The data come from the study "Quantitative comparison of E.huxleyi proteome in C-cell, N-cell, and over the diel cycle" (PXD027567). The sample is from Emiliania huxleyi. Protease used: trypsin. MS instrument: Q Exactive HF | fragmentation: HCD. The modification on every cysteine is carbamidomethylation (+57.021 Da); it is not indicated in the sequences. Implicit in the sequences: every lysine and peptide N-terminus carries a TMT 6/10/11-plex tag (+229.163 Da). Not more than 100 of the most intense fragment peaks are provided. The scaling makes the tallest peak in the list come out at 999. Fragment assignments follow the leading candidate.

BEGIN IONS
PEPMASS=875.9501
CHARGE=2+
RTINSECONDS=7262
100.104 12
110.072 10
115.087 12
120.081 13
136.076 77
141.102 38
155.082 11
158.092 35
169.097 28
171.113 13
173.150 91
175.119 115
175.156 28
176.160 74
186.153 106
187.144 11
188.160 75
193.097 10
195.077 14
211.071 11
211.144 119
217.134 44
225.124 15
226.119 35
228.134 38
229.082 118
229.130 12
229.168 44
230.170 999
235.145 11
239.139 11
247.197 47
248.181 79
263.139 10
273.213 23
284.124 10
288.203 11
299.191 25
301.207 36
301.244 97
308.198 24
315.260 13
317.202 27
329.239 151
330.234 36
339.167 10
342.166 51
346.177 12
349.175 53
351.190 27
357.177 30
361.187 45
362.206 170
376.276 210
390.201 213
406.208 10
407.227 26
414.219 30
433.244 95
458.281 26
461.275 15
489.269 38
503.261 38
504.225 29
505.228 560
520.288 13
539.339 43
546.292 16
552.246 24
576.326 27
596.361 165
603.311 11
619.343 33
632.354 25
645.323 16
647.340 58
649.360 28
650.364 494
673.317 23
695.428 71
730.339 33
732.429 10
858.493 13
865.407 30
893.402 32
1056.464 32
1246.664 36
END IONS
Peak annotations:
230.17 tag ion
505.23 b_2+
390.20 b_1+
376.28 y_1+
362.21 a_1+
596.36 y_3+
136.08 imm. Y
695.43 y_4+
539.34 y_2+
1246.66 y_9+
226.12 PAG internal
730.34 b_5+
893.40 b_6+
1056.46 b_7+
865.41 a_6+
552.25 PAGYY internal
673.32 b_4+
645.32 a_4+
858.49 y_5+
284.12 DPA internal
Peptide matches:
  CDPAGYYVGYK 99%
PTMs: only the fixed ones; Molecular formula: C75[13C]8H121N15[15N]2O22S; Theoretical neutral mass: 1749.8802 Da; Error: +3.1 ppm; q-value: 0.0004; Order not shown by the fragments: P3-A4